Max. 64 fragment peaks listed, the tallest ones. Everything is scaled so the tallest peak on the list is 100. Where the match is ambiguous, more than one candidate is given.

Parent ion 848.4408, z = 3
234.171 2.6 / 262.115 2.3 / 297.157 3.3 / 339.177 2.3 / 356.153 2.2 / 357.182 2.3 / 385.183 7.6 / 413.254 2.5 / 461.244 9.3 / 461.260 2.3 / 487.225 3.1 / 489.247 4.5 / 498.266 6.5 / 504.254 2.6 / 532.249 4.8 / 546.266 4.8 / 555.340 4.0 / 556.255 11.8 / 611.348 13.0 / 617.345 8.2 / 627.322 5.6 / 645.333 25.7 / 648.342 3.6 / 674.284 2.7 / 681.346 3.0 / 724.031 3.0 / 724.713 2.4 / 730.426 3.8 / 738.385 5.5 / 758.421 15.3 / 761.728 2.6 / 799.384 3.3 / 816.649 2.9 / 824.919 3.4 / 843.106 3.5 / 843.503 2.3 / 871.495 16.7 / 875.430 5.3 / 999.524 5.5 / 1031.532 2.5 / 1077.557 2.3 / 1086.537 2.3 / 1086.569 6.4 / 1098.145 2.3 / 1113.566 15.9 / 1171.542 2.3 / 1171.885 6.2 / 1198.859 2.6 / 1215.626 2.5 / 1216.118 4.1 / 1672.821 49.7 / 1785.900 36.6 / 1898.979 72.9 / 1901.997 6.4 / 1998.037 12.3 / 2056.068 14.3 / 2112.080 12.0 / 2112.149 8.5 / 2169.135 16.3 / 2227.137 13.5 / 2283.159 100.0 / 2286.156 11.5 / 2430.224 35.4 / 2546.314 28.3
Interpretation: IFGGGGGVILPSEIEELHEYGITR
Conf.: 99%
Modifications: none | Calculated monoisotopic mass: 2542.3068 Da | Bonds covered: 12 of 23 | Protein: Fused isobutyryl-CoA mutase (icmF, A5FHG1) | Measured neutral mass: 2542.301 Da
Fragment assignments:
b6: 489.247
b7: 546.266
b8-18: 627.322
b8: 645.333
a9: 730.426
y6: 738.385
b9: 758.421
y22^3+: 761.728
a10: 843.503
b10: 871.495
y7: 875.430
y17^2+: 999.524
y21^2+: 1113.566
y23^2+: 1215.626
y23^2+ iso1: 1216.118
y14: 1672.821
y15: 1785.900
y16: 1898.979
y17: 1998.037
y19: 2112.080
y20: 2169.135
y22: 2283.159
y23: 2430.224

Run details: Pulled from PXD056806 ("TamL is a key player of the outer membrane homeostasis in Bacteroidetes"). Derived from Flavobacterium johnsoniae. Conditions of this sample: medium: CYE medium. The proteins had been digested by trypsin. For these measurements the instrument was timsTOF Pro.